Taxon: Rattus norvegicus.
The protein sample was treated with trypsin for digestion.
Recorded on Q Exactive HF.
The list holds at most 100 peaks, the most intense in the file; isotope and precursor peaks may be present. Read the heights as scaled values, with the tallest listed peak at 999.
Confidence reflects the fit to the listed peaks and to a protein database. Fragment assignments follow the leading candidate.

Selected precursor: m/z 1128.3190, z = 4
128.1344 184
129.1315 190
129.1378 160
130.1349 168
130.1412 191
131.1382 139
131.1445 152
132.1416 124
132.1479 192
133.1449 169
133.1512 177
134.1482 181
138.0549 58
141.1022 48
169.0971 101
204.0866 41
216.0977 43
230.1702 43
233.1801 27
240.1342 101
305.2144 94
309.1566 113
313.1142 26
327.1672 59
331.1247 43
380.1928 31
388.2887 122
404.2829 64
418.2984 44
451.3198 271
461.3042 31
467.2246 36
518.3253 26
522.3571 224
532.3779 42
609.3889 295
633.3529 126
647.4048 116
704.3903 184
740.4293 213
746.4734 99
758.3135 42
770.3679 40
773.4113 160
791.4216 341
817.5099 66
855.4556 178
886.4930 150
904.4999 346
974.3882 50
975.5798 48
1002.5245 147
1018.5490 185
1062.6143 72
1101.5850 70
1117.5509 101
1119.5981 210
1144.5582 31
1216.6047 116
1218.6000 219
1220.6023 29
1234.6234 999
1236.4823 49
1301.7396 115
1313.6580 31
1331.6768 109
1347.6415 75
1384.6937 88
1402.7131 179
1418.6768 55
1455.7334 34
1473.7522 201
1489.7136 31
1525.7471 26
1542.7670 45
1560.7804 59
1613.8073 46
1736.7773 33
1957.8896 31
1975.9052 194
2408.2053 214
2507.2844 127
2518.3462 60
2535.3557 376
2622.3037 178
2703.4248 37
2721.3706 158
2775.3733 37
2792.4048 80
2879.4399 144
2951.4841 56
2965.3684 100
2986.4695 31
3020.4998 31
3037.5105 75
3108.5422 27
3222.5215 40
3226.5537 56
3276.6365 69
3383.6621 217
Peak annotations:
m/z 451.3198: y1
m/z 522.3571: y2
m/z 609.3889: y3
m/z 740.4293: y4
m/z 855.4556: y5
m/z 1002.5245: y6
m/z 1117.5509: y7
m/z 1218.6000: y8
m/z 1347.6415: y9
m/z 1418.6768: y10
m/z 1489.7136: y11
m/z 1736.7773: y13
m/z 1975.9052: y16
m/z 2408.2053: y17
m/z 2507.2844: y18
m/z 2622.3037: y19
m/z 2721.3706: y20
m/z 2792.4048: y21
m/z 2879.4399: y22
m/z 3037.5105: y24
m/z 3108.5422: y25
m/z 3276.6365: y27
m/z 404.2829: b1
m/z 518.3253: b2
m/z 633.3529: b3
m/z 704.3903: b4
m/z 791.4216: b5
m/z 904.4999: b6
m/z 1018.5490: b7
m/z 1119.5981: b8
m/z 1234.6234: b9
m/z 1331.6768: b10
m/z 1402.7131: b11
m/z 1473.7522: b12
m/z 1560.7804: b13
m/z 2535.3557: b20
m/z 2703.4248: b22
m/z 1957.8896: y16-H2O
m/z 2775.3733: y21-NH3
m/z 3020.4998: y24-NH3
m/z 773.4113: b5-H2O
m/z 886.4930: b6-H2O
m/z 1101.5850: b8-H2O
m/z 1216.6047: b9-H2O
m/z 1313.6580: b10-H2O
m/z 1384.6937: b11-H2O
m/z 1455.7334: b12-H2O
m/z 1542.7670: b13-H2O
m/z 1613.8073: b14-H2O
m/z 2518.3462: b20-NH3
m/z 141.1022: PA-CO internal
m/z 169.0971: PA internal
m/z 216.0977: NT internal
m/z 240.1342: PAA internal
m/z 313.1142: NTD-H2O internal
m/z 327.1672: PAAS internal
m/z 331.1247: NTD internal
m/z 532.3779: VK(+304.21) internal
m/z 647.4048: DVK(+304.21) internal
m/z 746.4734: VDVK(+304.21) internal
m/z 305.2144: tag ion
m/z 128.1344: reporter
m/z 129.1315: reporter
m/z 129.1378: reporter
m/z 130.1349: reporter
m/z 130.1412: reporter
m/z 131.1382: reporter
m/z 131.1445: reporter
m/z 132.1416: reporter
m/z 132.1479: reporter
m/z 133.1449: reporter
m/z 133.1512: reporter
m/z 134.1482: reporter
Sequences that fit: {"(+304.21)-VNDASINTDPAASASAVDVK(+304.21)PAASC(+57.02)AAETDFDMSAK(+304.21)": "99%"}
Formula: C172[13C]21H312N44[15N]6O68S2; Calculated mass: 4509.2461 Da; Precursor mass error: +0.2 ppm; Matched intensity: 86%; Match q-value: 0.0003